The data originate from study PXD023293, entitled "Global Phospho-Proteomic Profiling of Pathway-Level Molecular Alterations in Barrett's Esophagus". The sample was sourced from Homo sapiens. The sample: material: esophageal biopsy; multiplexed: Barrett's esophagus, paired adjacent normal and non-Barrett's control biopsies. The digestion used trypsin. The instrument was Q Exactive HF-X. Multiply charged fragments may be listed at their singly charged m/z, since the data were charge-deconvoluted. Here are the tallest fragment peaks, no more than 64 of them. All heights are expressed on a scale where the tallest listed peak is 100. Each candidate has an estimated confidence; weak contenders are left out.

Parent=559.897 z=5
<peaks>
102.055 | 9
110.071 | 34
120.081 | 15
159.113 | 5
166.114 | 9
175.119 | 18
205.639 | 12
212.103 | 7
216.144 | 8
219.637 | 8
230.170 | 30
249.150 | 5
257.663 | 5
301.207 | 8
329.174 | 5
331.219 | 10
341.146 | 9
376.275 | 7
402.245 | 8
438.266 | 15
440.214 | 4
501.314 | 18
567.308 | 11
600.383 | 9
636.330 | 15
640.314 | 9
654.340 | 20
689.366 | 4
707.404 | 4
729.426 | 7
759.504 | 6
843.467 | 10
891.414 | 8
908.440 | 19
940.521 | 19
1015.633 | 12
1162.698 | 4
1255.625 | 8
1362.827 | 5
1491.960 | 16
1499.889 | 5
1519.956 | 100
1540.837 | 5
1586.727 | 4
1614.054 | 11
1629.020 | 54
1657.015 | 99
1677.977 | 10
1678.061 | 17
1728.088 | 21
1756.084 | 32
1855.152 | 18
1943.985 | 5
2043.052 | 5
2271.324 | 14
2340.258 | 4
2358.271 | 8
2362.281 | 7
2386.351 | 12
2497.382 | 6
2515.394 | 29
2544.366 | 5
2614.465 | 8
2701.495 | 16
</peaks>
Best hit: [+229.1629]-AHESVVK[+229.1629]SEDFSLPAYMDRR - 99%
Calculated monoisotopic mass: 2794.4478 Da
Bonds covered: 11 of 19
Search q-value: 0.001
Protein: Cytochrome c oxidase subunit 4 isoform 1, mitochondrial (COX4I1, P13073)
Interpreted peaks: 102.055 [E immonium]; 110.071 [H immonium]; 120.081 [F immonium]; 166.114 [y2^2]; 175.119 [y1]; 219.637 [b2^2]; 230.170 [cleaved tag]; 301.207 [b1]; 331.219 [y2]; 438.266 [b2]; 567.308 [b3]; 636.330 [b4-18]; 654.340 [b4]; 689.366 [int K[+229.1629]SED]; 891.414 [y7-17]; 908.440 [y7]; 1255.625 [y10]; 1540.837 [b10]; 1586.727 [y13]; 1943.985 [y14]; 2043.052 [y15]